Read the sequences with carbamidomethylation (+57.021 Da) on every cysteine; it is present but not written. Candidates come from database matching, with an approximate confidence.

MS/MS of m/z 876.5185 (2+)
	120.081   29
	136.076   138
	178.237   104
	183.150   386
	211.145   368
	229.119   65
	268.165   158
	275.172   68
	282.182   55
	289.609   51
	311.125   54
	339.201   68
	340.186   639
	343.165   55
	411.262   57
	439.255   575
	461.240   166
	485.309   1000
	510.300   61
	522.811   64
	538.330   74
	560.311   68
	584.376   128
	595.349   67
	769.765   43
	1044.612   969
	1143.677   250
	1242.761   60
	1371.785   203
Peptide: GIPIEVVP[Oxidation]LAYVPIQK
Confidence in the match: 0.70
Observed mass: 1751.022 Da
Annotated peaks: y2 = 275.172, y4 = 485.309, y5 = 584.376, y9 = 1044.612, y9++ = 522.811, y10 = 1143.677, y11 = 1242.761, y12 = 1371.785, b3 = 268.165, b5 = 510.300, IP-CO internal = 183.150, IP internal = 211.145, EV internal = 229.119, PIQ internal = 339.201, PIE internal = 340.186, PIEV internal = 439.255, P[Oxidation]LAY internal = 461.240, P[Oxidation]LAYV internal = 560.311, Y immonium = 136.076

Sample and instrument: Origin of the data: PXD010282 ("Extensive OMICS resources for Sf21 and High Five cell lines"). The study covers Spodoptera frugiperda and Trichoplusia ni. Conditions of this sample: strain: High Five; material: cells; extract: tryptic peptides, high pH reversed-phase prefractionated; method: MaxQuant Andromeda peak list, HCD FTMS. Digestion enzyme: trypsin. Processing: isotope clusters collapsed and converted to charge 1; other peaks left as measured.